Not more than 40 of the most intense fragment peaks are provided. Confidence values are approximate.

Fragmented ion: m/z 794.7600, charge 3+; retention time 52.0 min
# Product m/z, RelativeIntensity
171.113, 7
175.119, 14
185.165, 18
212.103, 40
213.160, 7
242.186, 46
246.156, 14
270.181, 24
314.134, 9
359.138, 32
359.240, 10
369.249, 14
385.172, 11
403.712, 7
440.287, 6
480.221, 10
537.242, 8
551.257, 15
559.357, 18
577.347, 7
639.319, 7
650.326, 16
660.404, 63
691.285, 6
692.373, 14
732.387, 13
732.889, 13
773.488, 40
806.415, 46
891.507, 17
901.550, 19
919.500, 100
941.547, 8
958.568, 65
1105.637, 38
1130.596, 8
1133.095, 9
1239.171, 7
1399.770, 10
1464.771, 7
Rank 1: (+57.02)-VIVAHDNIPNM(+15.99)FGQITSLIAR
Match confidence: likely
Peak assignments: 175.119 y1; 246.156 y2; 359.240 y3; 559.357 y5; 660.404 y6; 773.488 y7; 901.550 y8; 958.568 y9; 1105.637 y10; 732.387 y13++; 270.181 b2; 369.249 b3; 440.287 b4; 577.347 b5; 692.373 b6; 806.415 b7; 403.712 b7++; 919.500 b8; 1130.596 b10; 639.319 b11++; 941.547 y9-NH3; 1399.770 y13-CH4SO; 242.186 a2; 891.507 a8; 171.113 internal VA; 185.165 internal IV-CO; 212.103 internal PN; 213.160 internal IV; 359.138 internal PNM(+15.99); 480.221 internal HDNI; 691.285 internal PNM(+15.99)FGQ; 732.889 y13++ 13C

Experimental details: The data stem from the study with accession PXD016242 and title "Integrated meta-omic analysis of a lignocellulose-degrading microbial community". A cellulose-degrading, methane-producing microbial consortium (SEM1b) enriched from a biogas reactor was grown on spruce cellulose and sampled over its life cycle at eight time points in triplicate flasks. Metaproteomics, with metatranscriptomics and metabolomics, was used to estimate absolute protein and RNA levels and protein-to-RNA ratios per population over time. For digestion, trypsin was used. Precursors were fragmented using HCD; instrument: Q Exactive.